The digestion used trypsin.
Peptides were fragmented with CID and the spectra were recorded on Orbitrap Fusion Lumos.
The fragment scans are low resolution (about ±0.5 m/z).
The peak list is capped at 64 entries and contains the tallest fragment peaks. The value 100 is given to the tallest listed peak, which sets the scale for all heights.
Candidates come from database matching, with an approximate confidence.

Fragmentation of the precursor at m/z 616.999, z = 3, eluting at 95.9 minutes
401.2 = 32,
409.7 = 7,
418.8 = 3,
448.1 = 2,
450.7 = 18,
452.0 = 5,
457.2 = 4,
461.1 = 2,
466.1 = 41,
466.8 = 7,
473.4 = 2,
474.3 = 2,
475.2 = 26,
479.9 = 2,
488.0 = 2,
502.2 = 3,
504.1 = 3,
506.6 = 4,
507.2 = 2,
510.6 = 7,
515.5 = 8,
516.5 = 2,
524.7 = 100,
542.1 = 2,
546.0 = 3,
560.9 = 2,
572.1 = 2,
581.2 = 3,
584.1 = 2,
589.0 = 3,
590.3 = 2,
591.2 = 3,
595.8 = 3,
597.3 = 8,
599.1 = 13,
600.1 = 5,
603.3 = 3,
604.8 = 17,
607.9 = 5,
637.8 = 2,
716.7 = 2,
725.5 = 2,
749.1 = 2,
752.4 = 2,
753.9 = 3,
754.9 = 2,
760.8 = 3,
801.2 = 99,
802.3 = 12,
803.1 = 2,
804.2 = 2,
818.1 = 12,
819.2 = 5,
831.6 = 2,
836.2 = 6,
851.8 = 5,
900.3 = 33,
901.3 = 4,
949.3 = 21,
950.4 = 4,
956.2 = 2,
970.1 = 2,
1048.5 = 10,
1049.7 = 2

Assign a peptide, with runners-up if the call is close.
RGFSISTSIVPIEWEK (firm, 99%)

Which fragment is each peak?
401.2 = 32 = y6^2,
409.7 = 7 = ?,
418.8 = 3 = ?,
448.1 = 2 = b4,
450.7 = 18 = y7^2,
452.0 = 5 = ?,
457.2 = 4 = ?,
461.1 = 2 = ?,
466.1 = 41 = b9-H2O^2,
466.8 = 7 = ?,
473.4 = 2 = ?,
474.3 = 2 = ?,
475.2 = 26 = b9^2,
479.9 = 2 = ?,
488.0 = 2 = ?,
502.2 = 3 = ?,
504.1 = 3 = ?,
506.6 = 4 = ?,
507.2 = 2 = ?,
510.6 = 7 = ?,
515.5 = 8 = ?,
516.5 = 2 = ?,
524.7 = 100 = b10^2,
542.1 = 2 = ?,
546.0 = 3 = ?,
560.9 = 2 = ?,
572.1 = 2 = ?,
581.2 = 3 = ?,
584.1 = 2 = ?,
589.0 = 3 = ?,
590.3 = 2 = ?,
591.2 = 3 = y4,
595.8 = 3 = ?,
597.3 = 8 = ?,
599.1 = 13 = ?,
600.1 = 5 = ?,
603.3 = 3 = ?,
604.8 = 17 = ?,
607.9 = 5 = ?,
637.8 = 2 = ?,
716.7 = 2 = ?,
725.5 = 2 = ?,
749.1 = 2 = ?,
752.4 = 2 = ?,
753.9 = 3 = ?,
754.9 = 2 = ?,
760.8 = 3 = ?,
801.2 = 99 = y6,
802.3 = 12 = y6 iso1,
803.1 = 2 = ?,
804.2 = 2 = ?,
818.1 = 12 = y14^2,
819.2 = 5 = ?,
831.6 = 2 = ?,
836.2 = 6 = b8,
851.8 = 5 = b15^2,
900.3 = 33 = y7,
901.3 = 4 = y7 iso1,
949.3 = 21 = b9,
950.4 = 4 = b9 iso1,
956.2 = 2 = ?,
970.1 = 2 = ?,
1048.5 = 10 = b10,
1049.7 = 2 = ?

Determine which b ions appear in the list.
b4, b8, b9, b10 and b15.